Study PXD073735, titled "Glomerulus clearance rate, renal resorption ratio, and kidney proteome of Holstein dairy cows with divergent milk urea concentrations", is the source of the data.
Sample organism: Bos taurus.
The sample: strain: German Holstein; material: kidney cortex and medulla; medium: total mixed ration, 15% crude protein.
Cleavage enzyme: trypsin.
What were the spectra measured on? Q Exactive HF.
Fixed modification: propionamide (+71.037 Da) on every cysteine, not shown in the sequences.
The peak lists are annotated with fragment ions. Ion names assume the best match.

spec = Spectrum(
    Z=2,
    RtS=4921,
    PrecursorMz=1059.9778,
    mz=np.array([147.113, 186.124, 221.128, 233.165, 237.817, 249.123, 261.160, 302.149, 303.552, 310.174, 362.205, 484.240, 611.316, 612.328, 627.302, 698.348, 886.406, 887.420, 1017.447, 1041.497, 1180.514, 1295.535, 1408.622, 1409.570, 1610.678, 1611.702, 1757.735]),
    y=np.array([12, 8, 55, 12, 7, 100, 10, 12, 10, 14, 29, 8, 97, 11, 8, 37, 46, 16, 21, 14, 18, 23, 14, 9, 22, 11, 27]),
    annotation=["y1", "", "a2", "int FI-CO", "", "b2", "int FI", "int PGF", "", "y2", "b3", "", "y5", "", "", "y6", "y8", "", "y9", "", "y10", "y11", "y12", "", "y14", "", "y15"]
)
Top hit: TFIFSDLDYMGMSPGFYK [near certain, 99%]
Modified residues: none
Chemical formula: C100H139N19O28S2
Monoisotopic mass: 2117.9478 Da
Backbone bonds with an ion: 12 of 17
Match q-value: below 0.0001
Protein match: Tryptophan--tRNA ligase, cytoplasmic (WARS1, P17248)
Location: 237-254
Species: Bos taurus
Measured neutral mass: 2117.941 Da